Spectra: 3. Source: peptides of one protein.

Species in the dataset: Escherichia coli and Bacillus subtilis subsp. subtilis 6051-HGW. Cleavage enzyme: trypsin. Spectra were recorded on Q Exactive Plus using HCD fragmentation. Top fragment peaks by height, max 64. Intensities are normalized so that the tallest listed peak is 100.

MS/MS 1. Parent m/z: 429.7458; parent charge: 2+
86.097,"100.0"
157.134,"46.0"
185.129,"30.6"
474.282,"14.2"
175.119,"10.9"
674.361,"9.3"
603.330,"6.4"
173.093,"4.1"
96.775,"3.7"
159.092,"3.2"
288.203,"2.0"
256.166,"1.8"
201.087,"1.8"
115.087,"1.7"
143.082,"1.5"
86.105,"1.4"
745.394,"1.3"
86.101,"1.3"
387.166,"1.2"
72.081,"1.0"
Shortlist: {"LAAEWLR": 0.99}
Peak assignments:
- imm L/I, 86.10
- a(2)+, 157.13
- b(2)+, 185.13
- y(3)+, 474.28
- y(1)+, 175.12
- y(5)+, 674.36
- y(4)+, 603.33
- internal AE-CO, 173.09
- imm W, 159.09
- y(2)+, 288.20
- b(3)+, 256.17
- internal AE, 201.09
- internal AA-CO, 115.09
- internal AA, 143.08
- y(6)+, 745.39
- internal AEW, 387.17

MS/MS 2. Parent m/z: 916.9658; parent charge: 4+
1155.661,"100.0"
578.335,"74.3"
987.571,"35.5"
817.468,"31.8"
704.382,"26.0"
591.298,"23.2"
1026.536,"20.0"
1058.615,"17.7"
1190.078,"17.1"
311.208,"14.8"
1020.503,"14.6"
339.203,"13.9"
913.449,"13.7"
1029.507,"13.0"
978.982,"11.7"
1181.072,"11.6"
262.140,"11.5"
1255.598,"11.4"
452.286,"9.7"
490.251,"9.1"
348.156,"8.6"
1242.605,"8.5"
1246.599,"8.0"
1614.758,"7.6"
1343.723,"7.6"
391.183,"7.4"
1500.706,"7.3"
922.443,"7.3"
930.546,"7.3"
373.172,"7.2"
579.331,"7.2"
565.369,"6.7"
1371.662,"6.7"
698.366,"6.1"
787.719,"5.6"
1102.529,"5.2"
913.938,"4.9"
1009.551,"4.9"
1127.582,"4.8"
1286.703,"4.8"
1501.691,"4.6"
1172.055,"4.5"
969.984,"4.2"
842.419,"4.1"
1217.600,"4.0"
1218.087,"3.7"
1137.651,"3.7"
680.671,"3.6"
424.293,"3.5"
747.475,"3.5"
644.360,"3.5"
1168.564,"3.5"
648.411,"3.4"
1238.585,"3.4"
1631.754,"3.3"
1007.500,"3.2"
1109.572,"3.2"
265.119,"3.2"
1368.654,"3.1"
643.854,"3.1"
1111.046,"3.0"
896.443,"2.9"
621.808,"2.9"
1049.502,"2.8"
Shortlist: {"LTQAFHGSAITDEENKTITYTGMPAGILLTVEDK": 0.99}
Peak assignments:
- y(11)+, 1155.66
- y(11)++, 578.34
- y(9)+, 987.57
- y(7)+, 817.47
- y(6)+, 704.38
- y(5)+, 591.30
- b(10)+, 1026.54
- y(10)+, 1058.62
- b(22)++, 1190.08
- b(19)-H2O++, 1020.50
- internal PAGI, 339.20
- b(9)+, 913.45
- b(19)++, 1029.51
- b(18)++, 978.98
- b(22)-H2O++, 1181.07
- y(2)+, 262.14
- b(23)++, 1255.60
- internal PAGIL, 452.29
- y(4)+, 490.25
- b(12)+, 1242.61
- b(23)-H2O++, 1246.60
- y(13)+, 1343.72
- y(3)+, 391.18
- b(14)+, 1500.71
- b(17)++, 922.44
- y(8)+, 930.55
- y(3)-H2O+, 373.17
- internal PAGILL, 565.37
- b(13)+, 1371.66
- b(6)+, 698.37
- b(20)-NH3++, 1102.53
- b(17)-NH3++, 913.94
- b(11)+, 1127.58
- y(12)+, 1286.70
- b(18)-H2O++, 969.98
- b(8)+, 842.42
- y(11)-H2O+, 1137.65
- y(12)++ iso1, 644.36
- b(11)-H2O+, 1109.57
- internal TY, 265.12
- y(12)++, 643.85
- b(20)++, 1111.05
- b(12)++, 621.81

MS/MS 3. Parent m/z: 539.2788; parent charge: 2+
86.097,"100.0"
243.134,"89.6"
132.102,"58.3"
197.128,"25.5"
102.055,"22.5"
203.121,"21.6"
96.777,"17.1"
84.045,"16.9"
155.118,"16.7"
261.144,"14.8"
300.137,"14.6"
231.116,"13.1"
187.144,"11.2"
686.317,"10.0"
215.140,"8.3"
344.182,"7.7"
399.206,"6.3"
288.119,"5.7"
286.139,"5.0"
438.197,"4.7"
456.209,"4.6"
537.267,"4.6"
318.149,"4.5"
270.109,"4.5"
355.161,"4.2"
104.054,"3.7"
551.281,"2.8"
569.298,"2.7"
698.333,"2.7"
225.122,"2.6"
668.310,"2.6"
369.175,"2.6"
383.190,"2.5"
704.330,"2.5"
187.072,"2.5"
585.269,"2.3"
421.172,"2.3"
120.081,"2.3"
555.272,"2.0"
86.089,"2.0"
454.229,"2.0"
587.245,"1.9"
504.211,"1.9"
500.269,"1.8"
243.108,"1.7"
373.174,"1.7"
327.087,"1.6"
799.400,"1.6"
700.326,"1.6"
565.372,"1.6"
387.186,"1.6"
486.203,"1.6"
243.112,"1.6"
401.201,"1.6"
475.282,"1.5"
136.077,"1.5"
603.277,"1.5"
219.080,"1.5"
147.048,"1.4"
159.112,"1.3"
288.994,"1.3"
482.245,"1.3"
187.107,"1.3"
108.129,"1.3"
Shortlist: {"VMSVGETIEL": 0.99}
Peak assignments:
- imm L/I, 86.10
- y(2)-H2O+, 243.13
- y(1)+, 132.10
- internal TI-H2O, 197.13
- imm E, 102.06
- a(2)+, 203.12
- imm E-H2O, 84.05
- y(2)+, 261.14
- b(3)-H2O+, 300.14
- b(2)+, 231.12
- internal TI-CO, 187.14
- b(7)-H2O+, 686.32
- internal TI, 215.14
- internal ETI, 344.18
- b(4)-H2O+, 399.21
- internal GET, 288.12
- internal VGE, 286.14
- b(3)+, 318.15
- internal GET-H2O, 270.11
- imm M, 104.05
- b(7)+, 704.33
- internal GE, 187.07
- b(6)-H2O+, 585.27
- internal SVGE, 373.17
- b(8)-H2O+, 799.40
- internal VGET, 387.19
- internal GETI, 401.20
- y(4)+, 475.28
- b(6)+, 603.28
- internal MS, 219.08
- internal SV-CO, 159.11
- internal SV, 187.11

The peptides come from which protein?
UPF0173 metal-dependent hydrolase YtkL (ytkL, Q795U4, Bacillus subtilis).

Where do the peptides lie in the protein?
LTQAFHGSAITDEENKTITYTGMPAGILLTVEDK (103-136), LAAEWLR (179-185), VMSVGETIEL (218-227).

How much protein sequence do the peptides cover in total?
Coverage = 51/227 residues = 22%.